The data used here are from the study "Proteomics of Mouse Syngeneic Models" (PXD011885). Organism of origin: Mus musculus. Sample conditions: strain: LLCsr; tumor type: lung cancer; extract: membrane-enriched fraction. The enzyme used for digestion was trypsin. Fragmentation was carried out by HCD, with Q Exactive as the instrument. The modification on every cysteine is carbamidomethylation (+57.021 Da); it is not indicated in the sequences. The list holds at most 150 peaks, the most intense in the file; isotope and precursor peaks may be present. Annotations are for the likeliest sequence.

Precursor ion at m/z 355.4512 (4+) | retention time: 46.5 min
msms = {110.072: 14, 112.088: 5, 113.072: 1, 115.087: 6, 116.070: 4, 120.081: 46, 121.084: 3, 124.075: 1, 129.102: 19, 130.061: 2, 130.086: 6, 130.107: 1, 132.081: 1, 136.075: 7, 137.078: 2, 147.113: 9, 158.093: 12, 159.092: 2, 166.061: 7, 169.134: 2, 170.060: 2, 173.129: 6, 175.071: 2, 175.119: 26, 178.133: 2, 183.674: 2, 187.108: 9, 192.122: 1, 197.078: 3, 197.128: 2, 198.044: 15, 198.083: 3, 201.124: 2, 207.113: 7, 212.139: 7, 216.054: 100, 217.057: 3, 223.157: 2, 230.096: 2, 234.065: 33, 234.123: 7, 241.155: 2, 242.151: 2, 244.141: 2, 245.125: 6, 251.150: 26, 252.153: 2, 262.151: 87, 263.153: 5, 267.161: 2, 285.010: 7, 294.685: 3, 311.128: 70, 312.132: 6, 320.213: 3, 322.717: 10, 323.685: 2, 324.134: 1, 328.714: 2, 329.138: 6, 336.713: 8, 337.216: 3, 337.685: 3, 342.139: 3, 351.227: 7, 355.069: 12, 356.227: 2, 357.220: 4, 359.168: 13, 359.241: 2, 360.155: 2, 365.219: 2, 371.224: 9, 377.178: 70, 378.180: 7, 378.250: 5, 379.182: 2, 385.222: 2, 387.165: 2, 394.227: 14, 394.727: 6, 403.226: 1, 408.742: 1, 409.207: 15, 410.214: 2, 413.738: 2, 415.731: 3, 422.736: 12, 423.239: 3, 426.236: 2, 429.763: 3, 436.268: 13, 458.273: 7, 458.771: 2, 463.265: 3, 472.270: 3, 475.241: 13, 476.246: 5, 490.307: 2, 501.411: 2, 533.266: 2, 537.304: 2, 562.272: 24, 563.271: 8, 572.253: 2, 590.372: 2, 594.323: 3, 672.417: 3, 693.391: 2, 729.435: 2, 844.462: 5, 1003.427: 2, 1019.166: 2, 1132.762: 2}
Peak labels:
- 110.072: H immonium
- 112.088: R-NH3 immonium
- 158.093: y1-NH3
- 175.119: y1
- 223.157: a2
- 244.141: y2-H2O
- 245.125: y2-NH3
- 251.150: b2
- 252.153: b2 13C
- 262.151: y2
- 263.153: y2 13C
- 336.713: b6++
- 337.216: b6++ 13C
- 359.168: y3-H2O
- 360.155: y3-NH3
- 377.178: y3
- 378.180: y3 13C
- 379.182: y3 13C2
- 385.222: b7-H2O++
- 394.227: b7++
- 394.727: b7++ 13C
- 409.207: internal PPVD
- 410.214: internal PPVD 13C
- 463.265: b9-H2O++
- 472.270: b9++
- 533.266: y5
- 672.417: b6
Putative peptide: LHKPPVDVGVDSR
Match confidence: 99%
PTMs: none
Calculated mass: 1417.7678 Da
Mass error: +5.6 ppm
Backbone bonds with an ion: 8 of 12
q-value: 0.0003
From protein: Monocarboxylate transporter 4 (Slc16a3, P57787)
Order not fixed by the main ion series: L1-H2, K3-V6